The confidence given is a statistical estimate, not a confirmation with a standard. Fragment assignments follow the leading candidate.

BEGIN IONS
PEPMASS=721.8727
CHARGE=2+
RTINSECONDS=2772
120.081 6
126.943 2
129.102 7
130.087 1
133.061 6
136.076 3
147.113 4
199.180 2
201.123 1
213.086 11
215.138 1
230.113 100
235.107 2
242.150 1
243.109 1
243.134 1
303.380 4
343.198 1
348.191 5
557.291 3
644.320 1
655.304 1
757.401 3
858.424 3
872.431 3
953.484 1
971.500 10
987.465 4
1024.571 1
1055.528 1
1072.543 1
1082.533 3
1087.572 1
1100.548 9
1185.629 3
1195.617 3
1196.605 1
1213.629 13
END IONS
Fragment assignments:
133.061: y1
230.113: y2
343.198: y3
243.134: b2
557.291: b5
644.320: b6
757.401: b7
872.431: b8
987.465: b9
1100.548: b10
1213.629: b11
213.086: y2-NH3
1082.533: b10-H2O
1195.617: b11-H2O
1196.605: b11-NH3
215.138: a2
1185.629: a11
201.123: SI internal
Assignment: LEKGESIDDLIPN (confident)
Modifications: none; Chemical formula: C62H103N15O24; Error: +0.6 ppm; Bonds covered: 9 of 12; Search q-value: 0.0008; Stretches of unproven order: L1-E2, K3-E5

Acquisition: The peptides result from digestion with trypsin. The data were collected using HCD fragmentation.